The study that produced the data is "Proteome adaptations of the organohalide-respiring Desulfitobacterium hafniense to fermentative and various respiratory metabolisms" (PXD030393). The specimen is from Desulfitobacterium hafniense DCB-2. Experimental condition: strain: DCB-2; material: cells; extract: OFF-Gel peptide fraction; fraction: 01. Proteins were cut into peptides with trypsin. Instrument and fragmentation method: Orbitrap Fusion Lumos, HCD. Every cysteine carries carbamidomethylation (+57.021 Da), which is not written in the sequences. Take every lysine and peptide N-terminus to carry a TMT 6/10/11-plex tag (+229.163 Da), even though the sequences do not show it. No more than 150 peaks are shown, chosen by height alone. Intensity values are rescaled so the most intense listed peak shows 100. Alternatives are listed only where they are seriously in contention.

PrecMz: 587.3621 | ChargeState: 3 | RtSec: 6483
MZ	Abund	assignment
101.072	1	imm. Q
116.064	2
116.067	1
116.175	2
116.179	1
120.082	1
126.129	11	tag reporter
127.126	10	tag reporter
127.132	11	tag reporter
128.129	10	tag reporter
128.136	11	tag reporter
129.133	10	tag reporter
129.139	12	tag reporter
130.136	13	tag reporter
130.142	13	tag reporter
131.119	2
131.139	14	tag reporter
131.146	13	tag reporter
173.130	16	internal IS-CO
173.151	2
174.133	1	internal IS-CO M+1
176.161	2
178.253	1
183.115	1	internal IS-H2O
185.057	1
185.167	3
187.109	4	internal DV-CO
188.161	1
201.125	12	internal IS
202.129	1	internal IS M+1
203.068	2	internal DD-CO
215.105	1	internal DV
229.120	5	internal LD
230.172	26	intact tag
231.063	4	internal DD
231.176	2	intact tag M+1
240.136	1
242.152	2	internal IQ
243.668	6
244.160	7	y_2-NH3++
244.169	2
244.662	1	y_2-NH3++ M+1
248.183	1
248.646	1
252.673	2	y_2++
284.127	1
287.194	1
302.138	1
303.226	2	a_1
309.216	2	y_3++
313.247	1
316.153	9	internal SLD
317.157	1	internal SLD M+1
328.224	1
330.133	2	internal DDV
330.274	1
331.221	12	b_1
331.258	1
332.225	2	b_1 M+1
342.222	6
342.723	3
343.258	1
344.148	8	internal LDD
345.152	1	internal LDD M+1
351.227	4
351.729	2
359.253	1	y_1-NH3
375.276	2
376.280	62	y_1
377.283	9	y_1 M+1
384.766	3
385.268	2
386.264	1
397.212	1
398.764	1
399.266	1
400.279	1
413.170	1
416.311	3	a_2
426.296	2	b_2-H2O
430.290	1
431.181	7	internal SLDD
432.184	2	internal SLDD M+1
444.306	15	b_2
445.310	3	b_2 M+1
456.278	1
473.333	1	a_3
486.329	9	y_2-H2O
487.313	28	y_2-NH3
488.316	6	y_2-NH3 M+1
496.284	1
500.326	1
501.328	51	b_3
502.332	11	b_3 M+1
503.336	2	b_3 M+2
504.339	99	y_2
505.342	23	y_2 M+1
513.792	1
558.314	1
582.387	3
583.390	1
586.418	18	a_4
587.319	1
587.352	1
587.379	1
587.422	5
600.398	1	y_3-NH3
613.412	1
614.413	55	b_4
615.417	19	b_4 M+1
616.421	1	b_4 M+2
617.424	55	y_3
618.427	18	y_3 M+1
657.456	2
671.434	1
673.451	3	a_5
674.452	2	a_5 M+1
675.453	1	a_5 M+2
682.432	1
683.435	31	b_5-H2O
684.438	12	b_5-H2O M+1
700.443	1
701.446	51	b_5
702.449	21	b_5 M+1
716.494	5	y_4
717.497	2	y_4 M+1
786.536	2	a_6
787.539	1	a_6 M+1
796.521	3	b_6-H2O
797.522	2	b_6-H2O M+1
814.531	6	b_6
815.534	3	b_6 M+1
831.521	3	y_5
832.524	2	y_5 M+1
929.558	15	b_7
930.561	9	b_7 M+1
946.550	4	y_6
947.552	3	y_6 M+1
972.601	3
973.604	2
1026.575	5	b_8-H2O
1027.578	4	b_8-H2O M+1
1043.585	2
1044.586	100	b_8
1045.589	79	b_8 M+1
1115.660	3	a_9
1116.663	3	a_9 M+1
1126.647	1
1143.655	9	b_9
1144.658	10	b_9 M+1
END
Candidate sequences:
* TLGISLDDVIQK [0.99]
PTMs: only the fixed ones
Monoisotopic mass: 1759.0497 Da
Intensity explained: 92%
Protein: DUF1573 domain-containing protein (Dhaf_0391, B8G1T5)
Precursor neutral mass: 1759.064 Da
Residues the ladder does not order: none